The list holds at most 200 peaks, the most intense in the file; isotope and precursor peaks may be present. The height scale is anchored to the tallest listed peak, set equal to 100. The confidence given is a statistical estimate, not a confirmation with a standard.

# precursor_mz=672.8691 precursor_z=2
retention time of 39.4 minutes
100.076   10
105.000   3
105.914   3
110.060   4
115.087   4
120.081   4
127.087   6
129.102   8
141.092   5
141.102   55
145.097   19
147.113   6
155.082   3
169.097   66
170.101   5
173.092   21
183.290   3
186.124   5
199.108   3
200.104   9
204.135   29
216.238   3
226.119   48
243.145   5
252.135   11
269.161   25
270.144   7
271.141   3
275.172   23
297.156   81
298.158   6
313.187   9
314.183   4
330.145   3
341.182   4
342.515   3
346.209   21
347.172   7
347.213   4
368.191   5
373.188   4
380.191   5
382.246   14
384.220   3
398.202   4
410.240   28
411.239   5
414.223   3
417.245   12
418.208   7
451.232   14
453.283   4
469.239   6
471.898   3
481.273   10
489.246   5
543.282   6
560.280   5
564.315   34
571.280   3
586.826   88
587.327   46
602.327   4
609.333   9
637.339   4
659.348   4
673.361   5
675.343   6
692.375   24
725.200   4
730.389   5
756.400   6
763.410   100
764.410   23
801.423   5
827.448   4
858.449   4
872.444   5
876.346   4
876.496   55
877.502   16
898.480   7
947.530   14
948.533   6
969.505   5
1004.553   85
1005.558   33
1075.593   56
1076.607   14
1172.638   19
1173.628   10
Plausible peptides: {"ATPAGAIAQFAAAGK": 0.99}
Chemical formula: C60H97N17O18
Precursor mass error: +2.9 ppm
Cleavages seen: 13 of 14
Protein match: Pyruvate:ferredoxin oxidoreductase (nifJ, B0MBA7)
Location: 1009-1023
Organism: Anaerostipes caccae
Observed mass: 1343.724 Da
Peaks accounted for: y1 at 147.113 | y2 at 204.135 | y3 at 275.172 | y4 at 346.209 | y5 at 417.245 | y6 at 564.315 | y7 at 692.375 | y8 at 763.410 | y9 at 876.496 | y10 at 947.530 | y11 at 1004.553 | y12 at 1075.593 | y13 at 1172.638 | y13 2+ at 586.826 | b2 at 173.092 | b3 at 270.144 | b4 at 341.182 | b5 at 398.202 | b6 at 469.239 | y1-H2O at 129.102 | y2-H2O at 186.124 | y7-NH3 at 675.343 | b2-H2O at 155.082 | b3-H2O at 252.135 | b5-H2O at 380.191 | b6-H2O at 451.232 | a2 at 145.097 | a4 at 313.187 | internal PA-CO at 141.102 | internal PA at 169.097 | internal TP at 199.108 | internal AQ at 200.104 | internal PAG at 226.119 | internal AAAG at 271.141 | internal PAGA at 297.156 | internal AQF at 347.172 | internal PAGAI at 410.240 | internal AQFA at 418.208 | F immonium at 120.081 | internal PA M+1 at 170.101 | internal PAGA M+1 at 298.158 | y4 M+1 at 347.213 | internal PAGAI M+1 at 411.239 | y13 2+ M+1 at 587.327 | y8 M+1 at 764.410 | y9 M+1 at 877.502 | y10 M+1 at 948.533 | y11 M+1 at 1005.558

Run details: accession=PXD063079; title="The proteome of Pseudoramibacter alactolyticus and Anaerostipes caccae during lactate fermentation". Organisms in this study: Anaerostipes caccae and Pseudoramibacter alactolyticus. Experimental condition: material: cells; time: mid-exponential phase. The proteins had been digested by trypsin. Peptides were fragmented with HCD and the spectra were recorded on Q Exactive.